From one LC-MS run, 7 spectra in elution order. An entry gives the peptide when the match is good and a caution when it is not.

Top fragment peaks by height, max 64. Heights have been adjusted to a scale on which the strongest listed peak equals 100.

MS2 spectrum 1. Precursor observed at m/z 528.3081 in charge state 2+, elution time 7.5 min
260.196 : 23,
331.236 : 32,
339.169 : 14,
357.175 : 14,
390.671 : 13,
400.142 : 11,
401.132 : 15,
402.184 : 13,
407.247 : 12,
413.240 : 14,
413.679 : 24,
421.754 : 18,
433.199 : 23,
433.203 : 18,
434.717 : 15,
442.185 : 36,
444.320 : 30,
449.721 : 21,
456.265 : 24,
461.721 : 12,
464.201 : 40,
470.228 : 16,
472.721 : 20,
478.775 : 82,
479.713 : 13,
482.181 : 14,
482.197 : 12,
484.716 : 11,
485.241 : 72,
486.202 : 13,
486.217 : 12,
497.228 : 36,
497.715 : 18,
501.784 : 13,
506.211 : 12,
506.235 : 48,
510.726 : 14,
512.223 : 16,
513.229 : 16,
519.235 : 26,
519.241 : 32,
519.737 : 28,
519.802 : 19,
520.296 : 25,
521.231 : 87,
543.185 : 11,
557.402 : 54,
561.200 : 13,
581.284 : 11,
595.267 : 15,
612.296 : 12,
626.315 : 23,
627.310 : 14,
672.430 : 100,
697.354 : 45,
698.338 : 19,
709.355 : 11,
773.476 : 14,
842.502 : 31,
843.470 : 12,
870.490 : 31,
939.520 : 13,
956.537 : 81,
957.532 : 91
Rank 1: VNS[Dehydrated]TDLLALK [strong, 85%]
Formula: C47H82N12O15
Precursor error: -0.6 ppm
Cleavages seen: 8 of 9
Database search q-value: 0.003
Annotation: 672.43 (y(6)), 957.53 (y(9) 13C), 478.78 (y(9)^2), 956.54 (y(9)), 557.40 (y(5)), 331.24 (y(3)), 842.50 (y(8)), 444.32 (y(4)), 260.20 (y(2)), 519.80 (precursor-NH3^2), 421.75 (y(8)^2), 595.27 (b(6)-NH3), 413.24 (y(8)-NH3^2), 482.18 (b(5)-NH3), 773.48 (y(7)), 939.52 (y(9)-NH3), 612.30 (b(6))

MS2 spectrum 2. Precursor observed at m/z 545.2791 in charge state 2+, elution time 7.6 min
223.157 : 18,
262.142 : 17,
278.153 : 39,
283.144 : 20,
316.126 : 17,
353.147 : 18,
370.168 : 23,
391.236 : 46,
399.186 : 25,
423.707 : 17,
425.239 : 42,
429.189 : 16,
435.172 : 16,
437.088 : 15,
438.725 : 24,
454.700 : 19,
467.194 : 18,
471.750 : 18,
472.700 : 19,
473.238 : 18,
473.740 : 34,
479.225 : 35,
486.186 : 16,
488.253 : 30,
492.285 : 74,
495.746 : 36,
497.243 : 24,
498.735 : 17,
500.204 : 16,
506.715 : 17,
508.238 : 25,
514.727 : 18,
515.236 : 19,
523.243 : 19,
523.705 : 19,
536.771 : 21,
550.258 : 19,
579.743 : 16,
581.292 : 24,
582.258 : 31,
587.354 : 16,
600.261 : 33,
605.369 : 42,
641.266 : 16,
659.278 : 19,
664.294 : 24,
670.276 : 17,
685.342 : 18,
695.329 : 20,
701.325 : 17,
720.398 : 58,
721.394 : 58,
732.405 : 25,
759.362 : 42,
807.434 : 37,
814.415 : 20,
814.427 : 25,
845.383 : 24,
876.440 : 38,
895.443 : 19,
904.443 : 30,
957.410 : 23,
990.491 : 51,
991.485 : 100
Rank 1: VNS[Dehydrated]SDLTLMK [strong, 85%]
Formula: C46H80N12O16S
Precursor error: -9.1 ppm
Cleavages seen: 8 of 9
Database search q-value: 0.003
Annotation: 492.29 (y(4)), 720.40 (y(6)), 990.49 (y(9)), 391.24 (y(3)), 605.37 (y(5)), 278.15 (y(2)), 876.44 (y(8)), 807.43 (y(7)), 495.75 (y(9)^2), 438.73 (y(8)^2), 370.17 (b(4)), 536.77 (precursor-NH3^2), 283.14 (b(3)), 353.15 (b(4)-NH3), 467.19 (b(5)-H2O), 587.35 (y(5)-H2O)

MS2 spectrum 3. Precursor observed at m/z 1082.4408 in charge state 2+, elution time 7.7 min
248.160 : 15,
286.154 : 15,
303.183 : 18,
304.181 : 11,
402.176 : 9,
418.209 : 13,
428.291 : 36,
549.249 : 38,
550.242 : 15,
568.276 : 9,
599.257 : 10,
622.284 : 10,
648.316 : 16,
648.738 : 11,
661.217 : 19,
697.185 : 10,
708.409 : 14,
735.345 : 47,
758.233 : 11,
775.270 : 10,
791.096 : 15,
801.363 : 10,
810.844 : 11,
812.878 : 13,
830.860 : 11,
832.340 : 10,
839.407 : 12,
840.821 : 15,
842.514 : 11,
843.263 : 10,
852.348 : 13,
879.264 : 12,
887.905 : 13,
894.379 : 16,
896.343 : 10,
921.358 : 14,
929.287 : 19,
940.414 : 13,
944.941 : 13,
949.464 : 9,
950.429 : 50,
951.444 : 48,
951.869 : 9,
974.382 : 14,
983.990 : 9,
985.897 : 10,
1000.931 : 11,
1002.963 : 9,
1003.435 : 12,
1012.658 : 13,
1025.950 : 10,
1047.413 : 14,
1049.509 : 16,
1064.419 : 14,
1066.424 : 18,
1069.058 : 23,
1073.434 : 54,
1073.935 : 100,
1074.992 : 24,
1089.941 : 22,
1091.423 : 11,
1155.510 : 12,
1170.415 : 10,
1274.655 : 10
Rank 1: DNFQDNGNWVSQSVMDQR and an aluminium ion in place of three protons (+23.958 Da), position not fixed by the fragments [strong, 90%]
Annotation: 1073.94 (precursor-NH3^2), 1073.43 (precursor-H2O^2), 950.43 (y(8)), 735.35 (y(6)), 549.25 (y(4)), 929.29 (b(8)), 303.18 (y(2)), 1049.51 (y(9)), 648.32 (y(5)), 286.15 (y(2)-NH3), 418.21 (y(3)), 758.23 (b(6))

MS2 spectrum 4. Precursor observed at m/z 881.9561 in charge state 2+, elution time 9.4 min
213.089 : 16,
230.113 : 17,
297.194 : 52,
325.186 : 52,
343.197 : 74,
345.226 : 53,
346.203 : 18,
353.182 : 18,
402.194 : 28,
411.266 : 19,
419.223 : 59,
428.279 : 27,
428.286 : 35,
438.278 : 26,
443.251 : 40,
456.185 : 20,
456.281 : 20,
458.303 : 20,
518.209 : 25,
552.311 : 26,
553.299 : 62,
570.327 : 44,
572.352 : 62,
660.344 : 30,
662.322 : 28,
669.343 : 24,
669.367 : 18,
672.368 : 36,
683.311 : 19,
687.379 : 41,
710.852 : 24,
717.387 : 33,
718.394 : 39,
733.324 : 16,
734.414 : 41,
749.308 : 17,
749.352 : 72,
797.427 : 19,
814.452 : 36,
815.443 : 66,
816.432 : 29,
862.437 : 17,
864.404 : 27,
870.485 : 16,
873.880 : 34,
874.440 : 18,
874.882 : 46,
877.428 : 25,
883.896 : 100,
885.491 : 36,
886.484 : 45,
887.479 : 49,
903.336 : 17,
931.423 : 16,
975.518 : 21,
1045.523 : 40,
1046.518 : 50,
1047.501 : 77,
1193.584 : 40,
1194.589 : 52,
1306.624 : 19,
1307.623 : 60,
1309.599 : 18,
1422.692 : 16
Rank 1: AASILNFC[Carbamidomethyl]AQN[Deamidated]NIAVR [strong, 90%]
Formula: C75H123N23O24S
Precursor error: +8.2 ppm
Cleavages seen: 11 of 15
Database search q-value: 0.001
Annotation: 343.20 (b(4)), 815.44 (y(7)), 553.30 (b(6)-NH3), 572.35 (y(5)), 1307.62 (y(11)), 345.23 (y(3)), 325.19 (b(4)-H2O), 1194.59 (y(10) 13C), 1046.52 (y(9)), 886.48 (y(8)), 570.33 (b(6)), 687.38 (y(6)), 1193.58 (y(10)), 428.29 (a(5)), 717.39 (b(7)), 438.28 (b(5)-H2O), 552.31 (b(6)-H2O), 877.43 (b(8)), 710.85 (y(12)^2), 458.30 (y(4)), 456.28 (b(5)), 230.11 (b(3)), 931.42 (b(9)-NH3)

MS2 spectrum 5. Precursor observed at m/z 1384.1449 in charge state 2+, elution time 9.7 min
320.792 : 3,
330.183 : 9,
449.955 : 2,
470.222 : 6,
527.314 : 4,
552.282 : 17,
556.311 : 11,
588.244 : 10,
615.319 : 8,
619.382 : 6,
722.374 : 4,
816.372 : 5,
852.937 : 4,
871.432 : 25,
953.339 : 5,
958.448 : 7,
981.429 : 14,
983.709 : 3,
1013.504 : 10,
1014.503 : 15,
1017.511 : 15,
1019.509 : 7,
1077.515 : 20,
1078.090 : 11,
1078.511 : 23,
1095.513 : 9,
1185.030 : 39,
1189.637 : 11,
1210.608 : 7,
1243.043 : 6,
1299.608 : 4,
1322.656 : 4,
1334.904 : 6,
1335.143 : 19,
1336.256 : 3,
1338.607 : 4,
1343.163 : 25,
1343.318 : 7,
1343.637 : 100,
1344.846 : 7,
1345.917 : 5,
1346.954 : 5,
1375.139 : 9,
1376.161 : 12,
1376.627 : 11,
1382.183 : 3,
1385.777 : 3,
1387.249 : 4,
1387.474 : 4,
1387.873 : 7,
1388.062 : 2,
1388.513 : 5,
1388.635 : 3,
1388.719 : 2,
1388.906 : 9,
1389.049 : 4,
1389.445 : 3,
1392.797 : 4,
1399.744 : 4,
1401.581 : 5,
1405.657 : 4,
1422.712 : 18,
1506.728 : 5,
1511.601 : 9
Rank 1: GLLDGVGMQSHINADMN[Deamidated]GFSGIQNYK [weak, 45%]
Annotation: 1185.03 (y(22)^2), 871.43 (b(9)), 1078.51 (b(11)-NH3), 1077.52 (b(11)-H2O), 552.28 (y(4)), 1013.50 (y(9)), 1375.14 (precursor-H2O^2), 1095.51 (b(11)), 958.45 (b(10)), 722.37 (y(6)), 1322.66 (b(13))

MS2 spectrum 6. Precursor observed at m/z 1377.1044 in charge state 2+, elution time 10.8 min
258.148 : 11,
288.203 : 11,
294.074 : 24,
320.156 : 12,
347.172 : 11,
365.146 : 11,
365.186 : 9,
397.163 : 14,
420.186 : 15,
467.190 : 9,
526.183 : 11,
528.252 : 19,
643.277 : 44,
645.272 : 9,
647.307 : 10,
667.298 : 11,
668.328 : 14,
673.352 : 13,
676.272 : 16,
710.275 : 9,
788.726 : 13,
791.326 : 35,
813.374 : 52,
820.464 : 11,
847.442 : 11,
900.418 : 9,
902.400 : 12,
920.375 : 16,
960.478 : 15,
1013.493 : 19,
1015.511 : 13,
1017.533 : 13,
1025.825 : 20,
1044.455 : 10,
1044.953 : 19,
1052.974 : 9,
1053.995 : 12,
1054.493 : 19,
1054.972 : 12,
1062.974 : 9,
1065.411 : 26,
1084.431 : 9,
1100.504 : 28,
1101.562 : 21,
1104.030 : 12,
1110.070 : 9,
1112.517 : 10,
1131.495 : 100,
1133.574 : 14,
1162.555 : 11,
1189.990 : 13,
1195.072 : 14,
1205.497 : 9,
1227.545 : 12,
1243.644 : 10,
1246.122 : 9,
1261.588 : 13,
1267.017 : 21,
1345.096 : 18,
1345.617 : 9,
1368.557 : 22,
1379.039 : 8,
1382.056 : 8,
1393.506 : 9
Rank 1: GYVGDPSDEYYM[Oxidation]VTFLSGIDYW[Dioxidation]K [moderate, 70%]
Annotation: 1131.50 (y(18)^2), 813.37 (y(6)), 643.28 (y(4)), 791.33 (b(8)), 1065.41 (b(10)-H2O), 1013.49 (y(8)), 528.25 (y(3)), 920.38 (b(9)), 1261.59 (y(10)), 320.16 (b(3)), 258.15 (int LSG), 347.17 (y(2)-H2O), 365.19 (y(2)), 900.42 (y(7)), 1393.51 (b(12))

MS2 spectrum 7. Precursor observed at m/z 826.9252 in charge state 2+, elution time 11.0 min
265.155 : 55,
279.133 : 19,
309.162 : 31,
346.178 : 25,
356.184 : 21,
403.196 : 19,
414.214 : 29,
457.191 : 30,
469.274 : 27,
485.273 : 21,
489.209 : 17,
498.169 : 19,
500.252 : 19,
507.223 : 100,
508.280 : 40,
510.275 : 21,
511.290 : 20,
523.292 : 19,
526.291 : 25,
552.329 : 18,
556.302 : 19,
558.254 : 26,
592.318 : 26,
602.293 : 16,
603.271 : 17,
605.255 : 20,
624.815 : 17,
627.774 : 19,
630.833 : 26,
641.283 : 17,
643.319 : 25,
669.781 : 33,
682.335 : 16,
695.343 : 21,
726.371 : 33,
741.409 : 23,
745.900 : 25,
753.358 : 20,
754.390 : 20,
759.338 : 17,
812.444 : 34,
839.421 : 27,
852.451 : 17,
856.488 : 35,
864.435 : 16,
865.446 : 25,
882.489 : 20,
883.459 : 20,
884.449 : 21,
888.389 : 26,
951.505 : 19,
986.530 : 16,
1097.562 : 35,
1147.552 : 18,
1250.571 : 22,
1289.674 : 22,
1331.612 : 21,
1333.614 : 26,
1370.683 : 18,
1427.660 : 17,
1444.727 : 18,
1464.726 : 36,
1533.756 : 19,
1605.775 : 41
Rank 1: AGINLGGWISQYQVF [moderate, 80%]
Annotation: 265.16 (y(2)), 508.28 (b(6)-H2O), 1097.56 (b(11)), 469.27 (b(5)), 865.45 (b(9)-NH3), 526.29 (b(6)), 884.45 (y(7)), 753.36 (y(6)-H2O), 882.49 (b(9)), 951.51 (b(10)-H2O), 1370.68 (b(13)-H2O)

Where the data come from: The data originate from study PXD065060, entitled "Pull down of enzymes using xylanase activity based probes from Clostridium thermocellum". organism=Acetivibrio thermocellus DSM 2360. The sample: strain: DSM 2360; material: secretome; medium: MTC medium with cellobiose. The digesting enzyme was trypsin. The instrument was timsTOF HT.